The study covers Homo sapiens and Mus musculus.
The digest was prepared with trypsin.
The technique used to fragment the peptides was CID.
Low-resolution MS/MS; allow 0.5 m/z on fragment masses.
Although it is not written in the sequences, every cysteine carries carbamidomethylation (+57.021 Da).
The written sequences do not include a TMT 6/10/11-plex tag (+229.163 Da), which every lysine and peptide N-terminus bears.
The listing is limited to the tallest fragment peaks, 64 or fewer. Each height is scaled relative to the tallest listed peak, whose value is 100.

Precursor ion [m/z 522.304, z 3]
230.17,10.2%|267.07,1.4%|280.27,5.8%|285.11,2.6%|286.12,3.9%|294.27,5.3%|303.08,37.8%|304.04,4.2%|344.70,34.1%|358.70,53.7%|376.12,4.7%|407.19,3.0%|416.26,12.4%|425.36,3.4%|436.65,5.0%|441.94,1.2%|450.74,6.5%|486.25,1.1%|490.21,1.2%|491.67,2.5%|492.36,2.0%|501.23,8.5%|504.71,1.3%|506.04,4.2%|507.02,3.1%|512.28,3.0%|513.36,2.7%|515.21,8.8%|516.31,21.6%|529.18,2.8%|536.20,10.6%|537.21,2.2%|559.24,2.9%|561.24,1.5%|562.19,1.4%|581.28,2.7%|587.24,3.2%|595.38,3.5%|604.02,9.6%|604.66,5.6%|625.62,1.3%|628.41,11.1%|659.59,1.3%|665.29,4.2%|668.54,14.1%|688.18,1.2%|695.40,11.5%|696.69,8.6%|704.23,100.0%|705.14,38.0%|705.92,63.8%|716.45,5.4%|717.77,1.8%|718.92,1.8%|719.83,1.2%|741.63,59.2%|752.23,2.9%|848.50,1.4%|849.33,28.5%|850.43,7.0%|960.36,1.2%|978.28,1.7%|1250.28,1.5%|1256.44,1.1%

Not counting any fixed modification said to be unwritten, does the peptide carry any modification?
None.

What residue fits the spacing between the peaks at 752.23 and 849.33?
Taking the difference yields 97.10, in agreement with proline (P), residue mass 97.05.

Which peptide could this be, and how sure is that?
KEPSECK
Assignment confidence: 0.99

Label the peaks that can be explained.
b1(2+) 294.27, b2(2+) 358.70, y1 376.12, b3(2+) 407.19, y5-H2O(2+) 416.26, y5(2+) 425.36, b4(2+) 450.74, b5(2+) 515.21, prec-H2O(3+) 516.31, y2 536.20, y2 13C 537.21, a1 559.24, b1 587.24, b6(2+) 595.38, y3 665.29, b2 716.45, y4 752.23, y5 849.33, y5 13C 850.43

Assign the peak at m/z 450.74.
The peak at m/z 450.74 comes from b4(2+), that is, the first 4 residues (KEPS), charge 2+.